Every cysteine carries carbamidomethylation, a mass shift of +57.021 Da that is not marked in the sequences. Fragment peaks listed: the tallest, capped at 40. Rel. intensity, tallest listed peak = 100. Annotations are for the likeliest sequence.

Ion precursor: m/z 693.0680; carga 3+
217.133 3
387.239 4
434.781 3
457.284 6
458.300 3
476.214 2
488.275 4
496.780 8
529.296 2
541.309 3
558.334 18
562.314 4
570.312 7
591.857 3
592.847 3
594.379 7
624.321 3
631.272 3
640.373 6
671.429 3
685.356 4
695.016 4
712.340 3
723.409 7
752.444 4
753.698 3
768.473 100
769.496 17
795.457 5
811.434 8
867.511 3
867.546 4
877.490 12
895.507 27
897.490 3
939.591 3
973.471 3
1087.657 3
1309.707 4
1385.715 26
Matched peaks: y4 at 457.28 | y5 at 558.33 | y6 at 671.43 | y7 at 768.47 | y8 at 867.55 | y11++ at 591.86 | b6 at 594.38 | b7 at 723.41 | b9 at 895.51 | b10++ at 496.78 | b11++ at 570.31 | b13 at 1309.71 | y5-NH3 at 541.31 | b9-H2O at 877.49 | b10-NH3++ at 488.28 | a9 at 867.51
Top hit: ARPVVAEATPFAVPITPGRK
Estimated probability: 99%
Molecular formula: C95H157N27O25
Error: -1.1 ppm
Bonds covered: 10 of 19
From protein: 3-methylmercaptopropionyl-CoA ligase (CCNA_00970, A0A0H3C895)
Order taken from the database: A1-A6, A8-T9, P17-K20

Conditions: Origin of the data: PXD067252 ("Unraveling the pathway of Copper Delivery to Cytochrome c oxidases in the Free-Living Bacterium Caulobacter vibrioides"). The biological source of the sample is Caulobacter vibrioides NA1000. Conditions of this sample: strain: NA1000; material: whole cells. The proteins underwent trypsin digestion. Note that the instrument was timsTOF Pro.